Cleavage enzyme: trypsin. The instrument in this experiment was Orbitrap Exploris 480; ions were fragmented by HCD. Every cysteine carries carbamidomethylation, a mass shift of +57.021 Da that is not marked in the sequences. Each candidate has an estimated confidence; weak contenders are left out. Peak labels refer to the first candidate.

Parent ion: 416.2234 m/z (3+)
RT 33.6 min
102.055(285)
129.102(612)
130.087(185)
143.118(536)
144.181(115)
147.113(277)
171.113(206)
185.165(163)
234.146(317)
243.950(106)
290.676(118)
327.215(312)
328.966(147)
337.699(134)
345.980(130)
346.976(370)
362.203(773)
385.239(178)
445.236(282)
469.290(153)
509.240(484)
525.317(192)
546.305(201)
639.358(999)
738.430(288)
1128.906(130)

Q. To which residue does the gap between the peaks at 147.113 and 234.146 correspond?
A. The gap comes to 87.033. The residue that fits is serine (S), residue mass 87.032.

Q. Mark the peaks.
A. 129.102 -> y1-H2O | 130.087 -> y1-NH3 | 143.118 -> a2 | 147.113 -> y1 | 171.113 -> b2 | 234.146 -> y2 | 327.215 -> b3 | 362.203 -> y4 | 509.240 -> y5 | 525.317 -> b5 | 639.358 -> b6 | 738.430 -> b7

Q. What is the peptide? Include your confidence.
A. AVRPTNVM[+15.9949]GASK
Estimated probability: 99%
Competing matches: none found

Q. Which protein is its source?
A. Polysaccharide synthesis (lpsB, Q7WYS3, Rhizobium johnstonii), residues 438 to 449 (other genes whose proteins hold it: 21).